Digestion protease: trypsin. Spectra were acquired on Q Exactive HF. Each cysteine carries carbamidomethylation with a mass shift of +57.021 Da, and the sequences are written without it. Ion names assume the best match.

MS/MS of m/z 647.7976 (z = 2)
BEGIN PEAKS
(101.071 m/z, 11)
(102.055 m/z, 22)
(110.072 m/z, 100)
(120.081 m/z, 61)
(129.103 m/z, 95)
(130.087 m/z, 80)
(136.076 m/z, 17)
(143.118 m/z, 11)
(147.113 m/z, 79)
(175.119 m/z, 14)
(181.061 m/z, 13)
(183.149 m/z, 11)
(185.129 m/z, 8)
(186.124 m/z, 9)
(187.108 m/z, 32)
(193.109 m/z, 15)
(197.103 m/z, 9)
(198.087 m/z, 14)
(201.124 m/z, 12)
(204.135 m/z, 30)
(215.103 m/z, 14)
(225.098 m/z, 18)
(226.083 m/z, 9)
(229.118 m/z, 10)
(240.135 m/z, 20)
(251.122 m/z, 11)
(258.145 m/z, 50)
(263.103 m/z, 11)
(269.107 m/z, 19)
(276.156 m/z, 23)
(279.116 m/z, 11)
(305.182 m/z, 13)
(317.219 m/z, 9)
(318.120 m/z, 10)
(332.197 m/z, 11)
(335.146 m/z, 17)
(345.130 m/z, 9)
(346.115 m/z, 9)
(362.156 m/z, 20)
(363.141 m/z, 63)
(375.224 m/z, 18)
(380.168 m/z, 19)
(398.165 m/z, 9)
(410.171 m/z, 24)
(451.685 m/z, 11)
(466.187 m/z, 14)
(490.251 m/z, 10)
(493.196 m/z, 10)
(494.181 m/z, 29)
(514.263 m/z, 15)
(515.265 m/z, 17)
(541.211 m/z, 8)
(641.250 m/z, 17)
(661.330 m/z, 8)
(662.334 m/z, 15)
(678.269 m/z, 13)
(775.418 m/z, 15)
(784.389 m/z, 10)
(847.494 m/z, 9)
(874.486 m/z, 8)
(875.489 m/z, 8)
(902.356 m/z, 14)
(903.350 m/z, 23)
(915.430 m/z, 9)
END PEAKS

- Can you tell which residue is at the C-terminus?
  Lysine, written K.

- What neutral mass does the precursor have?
  Mass (neutral) 1293.581 Da, computed as (m/z − 1.00728) × 2.

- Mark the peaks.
  y1 147.11, y2 276.16, y3 375.22, y4 490.25, y6 784.39, y7 915.43, b3 380.17, y1-H2O 129.10, y1-NH3 130.09, y2-H2O 258.15, b2-H2O 225.10, b2-NH3 226.08, b3-H2O 362.16, b3-NH3 363.14, b4-H2O 493.20, b4-NH3 494.18, b5-NH3 641.25, b7-H2O 902.36, b7-NH3 903.35, b7-H2O++ 451.69, a1 101.07, internal-DV-CO 187.11, internal-VE-CO 201.12, internal-DV 215.10, internal-VE 229.12, internal-MF-CO 251.12, internal-FD 263.10, internal-HM 269.11, internal-MF 279.12, internal-FFD 410.17, internal-MFFD 541.21, Imm-E 102.06, Imm-H 110.07, Imm-F 120.08

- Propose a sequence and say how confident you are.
  QNHMFFDVEK (prob. 99%)

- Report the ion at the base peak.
  The peak at m/z 110.072 comes from Imm-H, that is, the immonium ion of histidine.